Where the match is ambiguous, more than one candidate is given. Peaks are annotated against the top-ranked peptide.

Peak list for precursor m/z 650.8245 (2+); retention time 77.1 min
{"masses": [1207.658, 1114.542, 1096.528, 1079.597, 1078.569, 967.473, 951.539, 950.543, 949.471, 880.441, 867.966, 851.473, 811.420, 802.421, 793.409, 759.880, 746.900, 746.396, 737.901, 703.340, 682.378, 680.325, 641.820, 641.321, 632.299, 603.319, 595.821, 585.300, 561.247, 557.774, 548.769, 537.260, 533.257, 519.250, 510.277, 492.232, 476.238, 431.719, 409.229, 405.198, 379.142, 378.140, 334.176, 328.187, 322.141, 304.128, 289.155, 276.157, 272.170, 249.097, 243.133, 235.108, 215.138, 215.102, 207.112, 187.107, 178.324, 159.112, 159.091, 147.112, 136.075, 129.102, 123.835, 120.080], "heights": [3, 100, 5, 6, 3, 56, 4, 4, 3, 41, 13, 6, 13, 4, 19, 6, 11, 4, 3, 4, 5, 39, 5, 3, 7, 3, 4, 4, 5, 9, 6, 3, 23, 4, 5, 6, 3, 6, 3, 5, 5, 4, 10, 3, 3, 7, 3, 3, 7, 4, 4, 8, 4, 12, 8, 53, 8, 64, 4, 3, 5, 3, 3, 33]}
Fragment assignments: imm F at 120.080, y1-H2O at 129.102, y1 at 147.112, a2 at 159.112, b2 at 187.107, internal-FS-CO at 207.112, internal-FS at 235.108, y2 at 276.157, internal-FSS-H2O at 304.128, internal-FSS at 322.141, b3 at 334.176, y3 at 405.198, y8-H2O^2 at 431.719, y4 at 476.238, y5 at 533.257, y10-H2O^2 at 548.769, y10^2 at 557.774, b6-H2O at 603.319, precursor-H2O^2 at 641.820, y6 at 680.325, y7 at 793.409, y8 at 880.441, y9-H2O at 949.471, y9 at 967.473, y10-H2O at 1096.528, y10 at 1114.542
Sequence: SVFSSLFGAEEK - secure, 99%
Modifications: none; Calculated monoisotopic mass: 1299.6347 Da; Share of listed intensity explained: 72%; Protein's organism: Rhodotorula toruloides; Residues whose order the peaks leave open: S1-V2

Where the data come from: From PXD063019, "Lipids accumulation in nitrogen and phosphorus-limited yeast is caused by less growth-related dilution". Species in the dataset: Yarrowia lipolytica and Rhodotorula toruloides. Recorded for this sample: strain: IFO0880; material: cells; method: label-free data-dependent acquisition, Orbitrap Fusion Lumos. The digest was prepared with trypsin. Fragmented by HCD.